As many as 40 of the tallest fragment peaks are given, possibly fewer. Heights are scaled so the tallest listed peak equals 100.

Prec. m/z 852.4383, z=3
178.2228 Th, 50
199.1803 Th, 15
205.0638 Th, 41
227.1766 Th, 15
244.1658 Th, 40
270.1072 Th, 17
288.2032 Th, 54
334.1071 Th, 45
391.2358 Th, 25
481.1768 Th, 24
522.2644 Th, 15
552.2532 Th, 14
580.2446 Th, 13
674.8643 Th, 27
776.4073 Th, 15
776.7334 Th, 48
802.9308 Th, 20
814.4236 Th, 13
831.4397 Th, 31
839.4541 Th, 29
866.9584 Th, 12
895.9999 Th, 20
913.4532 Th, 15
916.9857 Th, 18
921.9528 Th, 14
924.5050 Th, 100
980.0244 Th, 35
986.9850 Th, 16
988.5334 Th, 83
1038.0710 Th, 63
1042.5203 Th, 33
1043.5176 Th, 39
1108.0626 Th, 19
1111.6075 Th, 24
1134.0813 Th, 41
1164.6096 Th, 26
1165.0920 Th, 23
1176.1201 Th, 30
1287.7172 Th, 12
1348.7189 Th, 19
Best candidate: GM[Oxidation]EFVQGLSK[GG]PGRPHQWVFPK
Confidence in the match: 0.99
Close rivals: -
PTMs: oxidation on M2 and a diglycine remnant of ubiquitin on K10
Elemental formula: C117H175N33O30S
Theoretical neutral mass: 2554.2903 Da
Share of listed intensity explained: 54%
From protein: E3 ubiquitin-protein ligase RNF213 (RNF213, Q63HN8)
Measured neutral mass: 2554.293 Da
Residues whose order the peaks leave open: G1-M2, S9-K10, P11-V18, P20-K21
Ions assigned:
205.0638  b2
244.1658  y2
270.1072  b3-64
334.1071  b3
391.2358  y3
481.1768  b4
552.2532  a5
580.2446  b5
674.8643  y11^2
839.4541  y13^2
895.9999  y14^2
924.5050  y15^2
980.0244  y16-17^2
988.5334  y16^2
1038.0710  y17^2
1111.6075  y18^2
1176.1201  y19^2
1348.7189  y11

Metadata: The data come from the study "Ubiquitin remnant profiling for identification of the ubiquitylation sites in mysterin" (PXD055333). Organism: Homo sapiens. Sample conditions: strain: HEK293T; material: cells; genotype: mysterin RING finger mutant (H4014N) overexpression; extract: K-ε-GG ubiquitin remnant peptide enrichment. The digesting enzyme was trypsin. The spectra come from Orbitrap Fusion Lumos, and fragmentation was by HCD.